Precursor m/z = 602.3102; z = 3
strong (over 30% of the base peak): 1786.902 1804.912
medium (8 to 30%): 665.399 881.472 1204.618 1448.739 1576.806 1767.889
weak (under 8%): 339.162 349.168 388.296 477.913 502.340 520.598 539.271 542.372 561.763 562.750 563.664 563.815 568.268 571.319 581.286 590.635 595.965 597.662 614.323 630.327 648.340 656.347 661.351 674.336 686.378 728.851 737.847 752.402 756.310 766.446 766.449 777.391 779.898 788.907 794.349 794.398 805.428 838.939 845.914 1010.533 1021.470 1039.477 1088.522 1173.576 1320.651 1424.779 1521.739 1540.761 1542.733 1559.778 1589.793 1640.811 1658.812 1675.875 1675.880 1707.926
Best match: EVQKFYEDTYNKLK (prob. 99%)
Formula: C83H125N19O26
Theoretical neutral mass: 1803.9043 Da
Mass error: +2.5 ppm
Share of listed intensity explained: 46%
Bond coverage: 12 of 13
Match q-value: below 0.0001
Taxon: Bos taurus
Observed mass: 1803.909 Da
Peaks accounted for:
b3-H2O: 339.16
y3: 388.30
y4: 502.34
b9-H2O^2: 561.76
b5-H2O: 614.32
y5: 665.40
y6: 766.45
b6-H2O: 777.39
y12-H2O^2: 779.90
y12^2: 788.91
y7: 881.47
y8: 1010.53
b8-H2O: 1021.47
b8: 1039.48
y9: 1173.58
y10: 1320.65
y11: 1448.74
y12-NH3: 1559.78
y12: 1576.81
b13-H2O: 1640.81
b13: 1658.81
y13: 1675.88
precursor: 1804.91

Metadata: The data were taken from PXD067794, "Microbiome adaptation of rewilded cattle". This one is from Bos taurus. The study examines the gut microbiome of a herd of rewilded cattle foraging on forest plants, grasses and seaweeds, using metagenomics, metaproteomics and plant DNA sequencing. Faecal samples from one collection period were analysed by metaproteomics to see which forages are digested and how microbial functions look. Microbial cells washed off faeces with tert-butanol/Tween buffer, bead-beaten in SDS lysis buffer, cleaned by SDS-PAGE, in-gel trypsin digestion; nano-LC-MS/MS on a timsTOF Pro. Experimental condition: material: feces; setting: rewilded free-ranging herd, forest and coastal foraging; extract: microbial cell protein, in-gel tryptic digest. Cleavage enzyme: trypsin. The experiment used timsTOF Pro as its mass spectrometer.